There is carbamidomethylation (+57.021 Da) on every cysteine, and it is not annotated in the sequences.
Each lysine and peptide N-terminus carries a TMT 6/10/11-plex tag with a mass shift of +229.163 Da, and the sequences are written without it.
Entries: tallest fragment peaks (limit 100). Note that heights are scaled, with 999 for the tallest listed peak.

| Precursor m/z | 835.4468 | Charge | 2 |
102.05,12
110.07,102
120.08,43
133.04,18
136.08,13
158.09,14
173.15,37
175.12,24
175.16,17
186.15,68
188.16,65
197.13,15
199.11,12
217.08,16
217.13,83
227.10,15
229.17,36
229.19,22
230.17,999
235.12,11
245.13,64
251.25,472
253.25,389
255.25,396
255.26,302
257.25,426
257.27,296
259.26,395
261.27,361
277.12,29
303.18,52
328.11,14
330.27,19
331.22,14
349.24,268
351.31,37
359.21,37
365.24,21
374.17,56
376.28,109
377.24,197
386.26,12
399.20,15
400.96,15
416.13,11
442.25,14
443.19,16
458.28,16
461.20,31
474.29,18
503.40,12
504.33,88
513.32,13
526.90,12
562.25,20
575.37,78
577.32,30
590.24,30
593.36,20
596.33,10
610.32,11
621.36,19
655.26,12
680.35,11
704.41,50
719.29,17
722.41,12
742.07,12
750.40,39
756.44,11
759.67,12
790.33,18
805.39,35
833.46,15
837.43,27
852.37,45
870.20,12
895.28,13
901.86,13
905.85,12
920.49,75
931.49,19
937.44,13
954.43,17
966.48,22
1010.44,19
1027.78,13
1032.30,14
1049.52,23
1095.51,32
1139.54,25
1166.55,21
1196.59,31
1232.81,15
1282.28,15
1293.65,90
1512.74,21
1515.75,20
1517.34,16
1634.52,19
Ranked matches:
1. FPFESEEAQK, 0.99
Modifications: only the fixed ones; Chemical formula: C71[13C]8H118N14[15N]2O23; Theoretical neutral mass: 1668.8765 Da; Backbone bonds with an ion: 9 of 9; Protein match: Ribonucleoside-diphosphate reductase subunit M1 (MGAL_10B016228, A0A8B6FGC7); Residues: 155-164; Protein's organism: Mytilus galloprovincialis; Neutral mass: 1668.879 Da; Order not shown by the fragments: none
Peaks accounted for: 102.05 = Imm-E; 120.08 = Imm-F; 230.17 = tag ion; 349.24 = a1; 376.28 = y1; 377.24 = b1; 474.29 = b2; 504.33 = y2; 575.37 = y3; 593.36 = a3; 621.36 = b3; 704.41 = y4; 722.41 = a4; 750.40 = b4; 833.46 = y5; 837.43 = b5; 920.49 = y6; 966.48 = b6; 1049.52 = y7; 1095.51 = b7; 1166.55 = b8; 1196.59 = y8; 1293.65 = y9

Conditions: The sample was sourced from Mytilus galloprovincialis. Sample details: material: oocytes; multiplexed conditions: seawater control, DMSO 1.5 M, ethylene glycol 1.5 M, each cryoprotectant with flash freezing or monitored slow freezing; fraction: 4. Peptides were produced with trypsin as the protease. Mass spectrometer used: LTQ Orbitrap Elite.